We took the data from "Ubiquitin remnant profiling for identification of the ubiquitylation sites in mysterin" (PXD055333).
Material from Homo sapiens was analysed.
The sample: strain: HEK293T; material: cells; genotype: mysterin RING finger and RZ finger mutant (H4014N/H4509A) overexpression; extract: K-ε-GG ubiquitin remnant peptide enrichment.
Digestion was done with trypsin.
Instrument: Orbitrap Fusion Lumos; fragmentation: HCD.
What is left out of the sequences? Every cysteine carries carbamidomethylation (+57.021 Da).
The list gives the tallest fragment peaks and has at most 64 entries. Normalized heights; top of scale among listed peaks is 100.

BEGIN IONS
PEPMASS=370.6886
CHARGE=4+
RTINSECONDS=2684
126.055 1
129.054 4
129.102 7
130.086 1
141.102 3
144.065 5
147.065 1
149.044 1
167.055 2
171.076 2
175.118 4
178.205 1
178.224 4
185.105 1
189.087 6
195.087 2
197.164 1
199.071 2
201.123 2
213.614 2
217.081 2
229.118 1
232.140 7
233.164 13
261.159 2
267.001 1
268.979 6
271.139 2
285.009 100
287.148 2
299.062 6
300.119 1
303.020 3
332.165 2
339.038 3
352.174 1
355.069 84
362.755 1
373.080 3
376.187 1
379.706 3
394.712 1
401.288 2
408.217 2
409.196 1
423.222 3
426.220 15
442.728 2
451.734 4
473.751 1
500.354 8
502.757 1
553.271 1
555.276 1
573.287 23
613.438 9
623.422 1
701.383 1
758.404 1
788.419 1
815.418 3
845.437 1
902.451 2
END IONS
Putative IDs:
* FIDTTSK[GG]FGHGR, probability 99%
Modifications: a diglycine remnant of ubiquitin on K7
Elemental formula: C65H98N20O20
Monoisotopic mass: 1478.7266 Da
Cleavages seen: 9 of 11
Observed mass: 1478.725 Da
Order not fixed by the main ion series: F1-I2
Peaks accounted for:
y1+: 175.118
y3++: 185.105
y4++: 213.614
y2+: 232.140
a2+: 233.164
b2+: 261.159
y5++: 287.148
y3-NH3+: 352.174
b3+: 376.187
y6++: 408.217
y4-NH3+: 409.196
y4+: 426.220
y7-H2O++: 442.728
y7++: 451.734
y5+: 573.287
y6+: 815.418
y7+: 902.451